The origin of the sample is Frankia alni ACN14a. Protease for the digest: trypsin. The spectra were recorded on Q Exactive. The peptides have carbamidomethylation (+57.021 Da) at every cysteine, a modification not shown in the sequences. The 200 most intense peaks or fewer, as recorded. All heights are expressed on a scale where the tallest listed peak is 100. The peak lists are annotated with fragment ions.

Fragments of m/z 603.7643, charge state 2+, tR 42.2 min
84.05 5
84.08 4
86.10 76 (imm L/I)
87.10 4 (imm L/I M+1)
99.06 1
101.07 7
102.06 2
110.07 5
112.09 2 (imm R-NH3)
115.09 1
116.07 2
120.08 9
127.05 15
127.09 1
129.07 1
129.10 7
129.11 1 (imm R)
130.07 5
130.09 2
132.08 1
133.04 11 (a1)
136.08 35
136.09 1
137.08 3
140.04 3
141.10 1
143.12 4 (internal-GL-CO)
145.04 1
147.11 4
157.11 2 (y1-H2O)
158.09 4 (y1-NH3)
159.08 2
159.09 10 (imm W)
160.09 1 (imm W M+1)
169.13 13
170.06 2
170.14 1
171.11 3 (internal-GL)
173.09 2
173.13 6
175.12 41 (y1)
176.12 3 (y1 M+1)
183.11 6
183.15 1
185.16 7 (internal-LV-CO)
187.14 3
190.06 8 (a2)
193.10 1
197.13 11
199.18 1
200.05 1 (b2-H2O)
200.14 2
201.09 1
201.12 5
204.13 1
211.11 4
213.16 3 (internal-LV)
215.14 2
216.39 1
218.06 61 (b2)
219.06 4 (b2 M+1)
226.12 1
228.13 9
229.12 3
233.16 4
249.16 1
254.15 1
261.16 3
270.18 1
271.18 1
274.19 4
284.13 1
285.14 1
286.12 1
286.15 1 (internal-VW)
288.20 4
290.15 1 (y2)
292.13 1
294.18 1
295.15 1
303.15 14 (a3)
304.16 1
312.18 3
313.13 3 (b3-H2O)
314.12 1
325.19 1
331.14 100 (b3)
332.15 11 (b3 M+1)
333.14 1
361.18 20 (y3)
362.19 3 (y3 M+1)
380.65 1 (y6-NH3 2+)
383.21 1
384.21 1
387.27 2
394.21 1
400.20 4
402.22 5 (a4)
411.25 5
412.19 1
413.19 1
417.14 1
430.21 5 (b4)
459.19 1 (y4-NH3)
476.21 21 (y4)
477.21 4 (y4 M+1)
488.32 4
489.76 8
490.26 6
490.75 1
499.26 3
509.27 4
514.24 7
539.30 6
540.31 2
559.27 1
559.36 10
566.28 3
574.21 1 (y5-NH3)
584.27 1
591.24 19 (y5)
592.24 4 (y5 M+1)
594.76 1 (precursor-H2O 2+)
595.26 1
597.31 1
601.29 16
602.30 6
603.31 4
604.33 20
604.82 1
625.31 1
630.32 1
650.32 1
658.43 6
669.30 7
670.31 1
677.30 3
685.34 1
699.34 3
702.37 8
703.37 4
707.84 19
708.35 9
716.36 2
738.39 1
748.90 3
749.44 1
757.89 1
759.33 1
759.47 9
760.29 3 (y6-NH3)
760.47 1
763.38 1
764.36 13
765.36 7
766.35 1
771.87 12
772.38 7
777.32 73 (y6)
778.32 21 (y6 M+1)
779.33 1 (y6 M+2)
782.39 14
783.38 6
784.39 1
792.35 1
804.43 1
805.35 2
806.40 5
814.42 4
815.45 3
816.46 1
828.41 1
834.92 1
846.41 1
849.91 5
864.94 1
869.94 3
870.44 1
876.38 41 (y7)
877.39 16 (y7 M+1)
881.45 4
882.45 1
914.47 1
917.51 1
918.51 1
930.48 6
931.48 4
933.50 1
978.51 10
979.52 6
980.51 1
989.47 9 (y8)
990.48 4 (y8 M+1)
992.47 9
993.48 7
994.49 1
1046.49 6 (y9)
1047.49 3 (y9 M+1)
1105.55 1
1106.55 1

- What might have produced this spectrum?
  {"CGLVWDDADR": "99%"}
Probable second peptide in the scan: RLDTDYIDLYQVHR, charge 3, m/z 602.98; its peaks: 312.18 y2; 411.25 y3; 539.30 y4; 601.29 b5; 702.37 y5; 764.36 b6; 815.45 y6; 930.48 y7; 992.47 b8; 1105.55 b9